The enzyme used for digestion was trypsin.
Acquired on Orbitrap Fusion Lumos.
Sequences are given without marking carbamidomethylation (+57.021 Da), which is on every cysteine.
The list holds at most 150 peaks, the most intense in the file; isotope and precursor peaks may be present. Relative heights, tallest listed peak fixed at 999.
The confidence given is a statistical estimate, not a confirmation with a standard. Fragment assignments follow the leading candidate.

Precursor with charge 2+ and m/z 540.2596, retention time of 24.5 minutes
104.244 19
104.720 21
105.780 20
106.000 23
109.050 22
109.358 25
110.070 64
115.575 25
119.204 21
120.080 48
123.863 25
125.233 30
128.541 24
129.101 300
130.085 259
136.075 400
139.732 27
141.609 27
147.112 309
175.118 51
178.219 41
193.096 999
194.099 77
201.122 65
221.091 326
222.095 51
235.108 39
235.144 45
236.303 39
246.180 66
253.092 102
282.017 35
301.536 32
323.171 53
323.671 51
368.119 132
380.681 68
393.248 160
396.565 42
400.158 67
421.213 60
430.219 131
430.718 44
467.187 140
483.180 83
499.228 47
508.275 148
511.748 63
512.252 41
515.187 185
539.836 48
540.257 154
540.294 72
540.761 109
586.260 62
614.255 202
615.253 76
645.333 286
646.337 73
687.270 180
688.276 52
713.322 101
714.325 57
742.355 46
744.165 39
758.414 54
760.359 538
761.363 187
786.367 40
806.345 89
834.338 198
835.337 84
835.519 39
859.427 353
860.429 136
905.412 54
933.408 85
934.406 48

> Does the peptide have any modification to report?
No, none to report.

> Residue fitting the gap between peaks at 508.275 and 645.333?
The interval measures 137.058 and matches histidine (H), residue mass 137.059.

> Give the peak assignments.
147.112 y1, 246.180 y2, 393.248 y3, 508.275 y4, 645.333 y5, 323.171 y5^2, 760.359 y6, 380.681 y6^2, 859.427 y7, 430.219 y7^2, 511.748 y8^2, 221.091 b2, 687.270 b6, 834.338 b7, 933.408 b8, 129.101 y1-H2O, 130.085 y1-NH3, 742.355 y6-H2O, 421.213 y7-H2O^2, 193.096 a2, 806.345 a7, 905.412 a8, 540.257 precursor^2, 253.092 internal-DH, 368.119 internal-DHD, 400.158 internal-HDF, 467.187 internal-VDHD, 499.228 internal-HDFV, 515.187 internal-DHDF, 110.070 immonium H, 120.080 immonium F, 136.075 immonium Y, 194.099 a2 M+1, 222.095 b2 M+1, 430.718 y7^2 M+1, 512.252 y8^2 M+1, 540.761 precursor^2 M+1, 646.337 y5 M+1, 688.276 b6 M+1, 761.363 y6 M+1, 835.337 b7 M+1, 860.429 y7 M+1, 934.406 b8 M+1

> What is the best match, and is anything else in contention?
GYVDHDFVK [very strong, 99%]